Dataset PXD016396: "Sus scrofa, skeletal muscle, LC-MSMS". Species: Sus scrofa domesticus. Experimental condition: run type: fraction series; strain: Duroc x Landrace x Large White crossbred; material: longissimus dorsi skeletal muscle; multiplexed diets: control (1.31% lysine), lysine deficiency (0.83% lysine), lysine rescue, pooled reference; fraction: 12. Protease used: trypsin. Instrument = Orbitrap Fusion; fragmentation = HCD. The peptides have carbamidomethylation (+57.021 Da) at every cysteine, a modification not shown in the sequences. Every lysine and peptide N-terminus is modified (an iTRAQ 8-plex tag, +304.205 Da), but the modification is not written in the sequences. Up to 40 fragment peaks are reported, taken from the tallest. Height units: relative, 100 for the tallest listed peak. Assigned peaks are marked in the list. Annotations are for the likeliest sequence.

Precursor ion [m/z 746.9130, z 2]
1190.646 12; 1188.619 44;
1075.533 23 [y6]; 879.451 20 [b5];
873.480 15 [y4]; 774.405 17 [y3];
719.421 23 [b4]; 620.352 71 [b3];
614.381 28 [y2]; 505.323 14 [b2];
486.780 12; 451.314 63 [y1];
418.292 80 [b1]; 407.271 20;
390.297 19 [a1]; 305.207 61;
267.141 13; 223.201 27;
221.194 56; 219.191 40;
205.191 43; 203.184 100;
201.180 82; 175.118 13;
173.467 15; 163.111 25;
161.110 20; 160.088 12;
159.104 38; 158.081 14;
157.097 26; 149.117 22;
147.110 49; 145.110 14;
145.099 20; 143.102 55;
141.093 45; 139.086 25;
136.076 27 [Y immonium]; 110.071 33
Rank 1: ISDVCYK [0.99]
PTMs: only the fixed ones
Theoretical neutral mass: 1491.8217 Da
Stretches of unproven order: none